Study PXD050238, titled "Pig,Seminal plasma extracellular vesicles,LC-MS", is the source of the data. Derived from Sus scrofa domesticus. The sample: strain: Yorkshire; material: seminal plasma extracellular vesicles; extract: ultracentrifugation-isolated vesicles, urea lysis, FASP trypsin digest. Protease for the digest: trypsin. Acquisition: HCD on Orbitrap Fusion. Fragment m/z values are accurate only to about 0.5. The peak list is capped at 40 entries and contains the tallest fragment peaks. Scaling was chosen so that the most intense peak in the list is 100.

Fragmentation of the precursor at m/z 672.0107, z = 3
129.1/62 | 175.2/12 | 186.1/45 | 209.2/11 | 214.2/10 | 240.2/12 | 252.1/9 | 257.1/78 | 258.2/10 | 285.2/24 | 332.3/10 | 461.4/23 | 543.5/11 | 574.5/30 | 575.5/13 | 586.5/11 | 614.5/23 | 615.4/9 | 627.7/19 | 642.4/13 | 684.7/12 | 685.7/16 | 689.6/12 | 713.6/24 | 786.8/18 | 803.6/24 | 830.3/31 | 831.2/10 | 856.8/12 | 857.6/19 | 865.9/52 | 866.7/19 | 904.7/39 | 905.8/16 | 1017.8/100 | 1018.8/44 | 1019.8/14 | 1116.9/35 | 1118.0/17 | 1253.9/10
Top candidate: AGGVASGFNHVLTNDLSAQR (prob. 99%)
Calculated mass: 2013.0028 Da
Bonds covered: 15 of 19
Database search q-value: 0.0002
Organism: Sus scrofa
Order not fixed by the main ion series: A1-G2, G7-F8, S17-Q19
Fragment ions:
129.1	b2
175.2	y1
186.1	b3
285.2	b4 or y2-H2O
461.4	y4
574.5	y5
575.5	y5 M+1
627.7	y11²⁺
684.7	y12²⁺
689.6	y6
786.8	y14²⁺
803.6	y7
830.3	y15²⁺
856.8	b18²⁺ or y16-H2O²⁺
865.9	y16²⁺
904.7	y8
905.8	y8 M+1
1017.8	y9
1018.8	y9 M+1
1116.9	y10
1118.0	y10 M+1
1253.9	y11